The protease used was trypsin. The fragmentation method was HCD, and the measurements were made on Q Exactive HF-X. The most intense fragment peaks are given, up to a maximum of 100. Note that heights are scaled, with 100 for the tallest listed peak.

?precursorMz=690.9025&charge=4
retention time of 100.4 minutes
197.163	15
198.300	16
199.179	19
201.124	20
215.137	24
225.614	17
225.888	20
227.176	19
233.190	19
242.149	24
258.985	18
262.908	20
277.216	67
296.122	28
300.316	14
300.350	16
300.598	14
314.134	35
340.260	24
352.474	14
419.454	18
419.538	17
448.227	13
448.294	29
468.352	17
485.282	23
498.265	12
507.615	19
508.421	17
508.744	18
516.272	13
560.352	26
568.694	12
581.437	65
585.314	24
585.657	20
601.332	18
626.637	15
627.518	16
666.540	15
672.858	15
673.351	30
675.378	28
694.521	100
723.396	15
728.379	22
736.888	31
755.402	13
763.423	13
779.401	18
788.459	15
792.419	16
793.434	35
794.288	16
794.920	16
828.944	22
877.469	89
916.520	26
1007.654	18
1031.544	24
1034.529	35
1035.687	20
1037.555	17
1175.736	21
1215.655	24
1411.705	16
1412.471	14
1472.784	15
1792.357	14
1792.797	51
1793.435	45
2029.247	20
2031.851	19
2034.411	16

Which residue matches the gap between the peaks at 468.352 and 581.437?
The separation is 113.085, consistent with leucine or isoleucine (L/I) at residue mass 113.084.

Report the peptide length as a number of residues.
Number of residues: 25.

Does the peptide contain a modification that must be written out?
Negative.

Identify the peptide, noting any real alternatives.
1) KLLLLIPTDPAIQEALDQLDSLGRK - very high

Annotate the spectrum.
[(296.122, "int. PTD-18"), (314.134, "int. PTD"), (340.260, "int. LLL"), (468.352, "b4"), (516.272, "y9^2"), (560.352, "y5"), (581.437, "b5"), (585.314, "y16^3"), (672.858, "y12^2"), (675.378, "y6"), (694.521, "b6"), (728.379, "y13-17^2"), (736.888, "y13^2"), (788.459, "y7"), (793.434, "y14^2"), (828.944, "y15^2"), (877.469, "y16^2"), (916.520, "y8"), (1007.654, "b9"), (1031.544, "y9"), (1175.736, "b11"), (1215.655, "y11"), (1472.784, "y13")]